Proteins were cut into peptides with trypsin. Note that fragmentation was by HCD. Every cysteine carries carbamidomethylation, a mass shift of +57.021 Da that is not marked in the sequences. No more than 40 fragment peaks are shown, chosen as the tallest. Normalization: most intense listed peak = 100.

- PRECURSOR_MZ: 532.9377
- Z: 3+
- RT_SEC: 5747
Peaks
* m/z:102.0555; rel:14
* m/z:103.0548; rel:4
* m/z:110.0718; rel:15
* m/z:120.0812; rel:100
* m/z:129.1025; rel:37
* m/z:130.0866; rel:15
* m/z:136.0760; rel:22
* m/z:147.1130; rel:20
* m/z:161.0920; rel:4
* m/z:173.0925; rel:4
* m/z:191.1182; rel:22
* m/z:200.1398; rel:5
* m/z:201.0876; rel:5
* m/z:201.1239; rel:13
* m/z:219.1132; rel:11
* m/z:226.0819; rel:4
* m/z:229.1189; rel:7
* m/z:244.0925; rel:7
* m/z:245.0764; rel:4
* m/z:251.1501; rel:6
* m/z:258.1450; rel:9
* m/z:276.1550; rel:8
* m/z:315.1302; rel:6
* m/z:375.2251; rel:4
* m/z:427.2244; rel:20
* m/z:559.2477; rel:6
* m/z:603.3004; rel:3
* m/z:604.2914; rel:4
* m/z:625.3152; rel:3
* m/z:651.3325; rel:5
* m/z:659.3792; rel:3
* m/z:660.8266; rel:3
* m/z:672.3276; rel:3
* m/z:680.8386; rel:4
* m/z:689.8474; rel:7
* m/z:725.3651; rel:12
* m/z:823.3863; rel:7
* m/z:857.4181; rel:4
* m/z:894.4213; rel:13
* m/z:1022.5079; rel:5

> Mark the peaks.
{"y1 +K": 147.1130, "y2 +E": 276.1550, "y3 +V": 375.2251, "y5 +EF": 651.3325, "y7 +GD": 823.3863, "y8 +A": 894.4213, "y9 +K": 1022.5079, "y11++ +NL": 625.3152, "y12++ +E": 689.8474, "y13++ +A": 725.3651, "b2 +FA": 219.1132, "y1-H2O": 129.1025, "y1-NH3": 130.0866, "y2-H2O": 258.1450, "y12-H2O++": 680.8386, "a2": 191.1182, "int. AE-CO": 173.0925, "int. KA": 200.1398, "int. AE": 201.0876, "int. VE-CO": 201.1239, "int. EN-H2O": 226.0819, "int. VE": 229.1189, "int. EN": 244.0925, "int. DE": 245.0764, "int. AEN": 315.1302, "immonium E": 102.0555, "immonium F": 120.0812}

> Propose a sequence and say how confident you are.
{"FAENLKAGDEFVEK": "99%"}

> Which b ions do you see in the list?
b2.

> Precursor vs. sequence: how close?
The deviation from the calculated m/z of 532.9350 is +5.1 ppm.

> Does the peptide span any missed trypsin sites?
After K6; 1 in total.

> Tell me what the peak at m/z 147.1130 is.
The peak at m/z 147.1130 is y1: the last residue (K), charge 1+.